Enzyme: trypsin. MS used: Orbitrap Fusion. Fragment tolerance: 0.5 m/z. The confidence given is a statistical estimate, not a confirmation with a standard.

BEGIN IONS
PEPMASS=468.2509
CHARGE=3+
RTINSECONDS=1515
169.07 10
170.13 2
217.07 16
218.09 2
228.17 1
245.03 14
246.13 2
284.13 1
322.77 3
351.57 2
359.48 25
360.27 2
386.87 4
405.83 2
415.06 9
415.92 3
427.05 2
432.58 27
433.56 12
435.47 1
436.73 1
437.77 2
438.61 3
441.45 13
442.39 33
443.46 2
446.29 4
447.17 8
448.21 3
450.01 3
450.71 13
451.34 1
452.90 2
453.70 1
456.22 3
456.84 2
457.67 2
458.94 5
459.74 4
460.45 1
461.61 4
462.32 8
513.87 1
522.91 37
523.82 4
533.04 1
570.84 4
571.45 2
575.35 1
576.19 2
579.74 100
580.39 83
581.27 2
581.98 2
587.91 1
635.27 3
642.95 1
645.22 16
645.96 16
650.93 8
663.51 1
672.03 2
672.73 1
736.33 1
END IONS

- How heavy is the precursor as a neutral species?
  The expression (m/z − 1.00728) × 3 evaluates to 1401.731 Da.

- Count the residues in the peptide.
  12 residues long.

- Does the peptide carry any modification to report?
  No.

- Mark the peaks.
  432.58 is y_3+, 217.07 is y_3++, 522.91 is y_9++, 579.74 is y_10++, 359.48 is b_3+, 415.06 is y_7-H2O++

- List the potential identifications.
  IMNPTSDVLEKR
Confidence: 0.99